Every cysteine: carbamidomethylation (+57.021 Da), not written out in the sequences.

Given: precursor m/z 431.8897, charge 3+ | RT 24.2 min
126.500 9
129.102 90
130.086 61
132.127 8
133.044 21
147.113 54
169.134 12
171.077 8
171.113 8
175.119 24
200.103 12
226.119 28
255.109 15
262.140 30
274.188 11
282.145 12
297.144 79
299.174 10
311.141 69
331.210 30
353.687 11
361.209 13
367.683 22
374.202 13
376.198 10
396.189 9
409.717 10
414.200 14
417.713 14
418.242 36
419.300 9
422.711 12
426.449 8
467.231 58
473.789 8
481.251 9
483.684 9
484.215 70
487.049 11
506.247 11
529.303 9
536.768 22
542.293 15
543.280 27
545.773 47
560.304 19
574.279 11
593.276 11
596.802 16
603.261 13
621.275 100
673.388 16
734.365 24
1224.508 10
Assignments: 129.102: y1-H2O; 130.086: y1-NH3; 147.113: y1; 171.113: internal-AV; 200.103: internal-QA; 255.109: b2-NH3; 262.140: y2; 299.174: internal-QAV; 311.141: b5++; 361.209: y3; 367.683: b6++; 414.200: internal-QAVD; 422.711: b7-H2O++; 467.231: b8++; 484.215: b4; 506.247: internal-RPDH; 542.293: y5-H2O; 543.280: y5-NH3; 560.304: y5; 574.279: b10++; 593.276: a5; 603.261: b5-H2O; 621.275: b5; 673.388: y6; 734.365: b6
Proposed peptide: DRPDHIQAVDK [very strong]
PTMs: none
Chemical formula: C54H88N18O19
Monoisotopic mass: 1292.6473 Da
Cleavages seen: 6 of 10
Protein match: protein O-GlcNAc transferase (LOC113498372, A0A7E5W1N0)
Position in protein: 1053-1063
Organism: Trichoplusia ni

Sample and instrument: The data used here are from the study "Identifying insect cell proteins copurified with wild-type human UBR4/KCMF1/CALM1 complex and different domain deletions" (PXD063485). The sample originates from Trichoplusia ni. Experimental condition: strain: High Five cells; material: purified recombinant human UBR4/KCMF1/CALM1 complex with copurified insect proteins; extract: HisTrap affinity and size-exclusion purification. Peptides were produced with Asp-N as the protease. Recorded with HCD fragmentation (instrument: Orbitrap Exploris 480).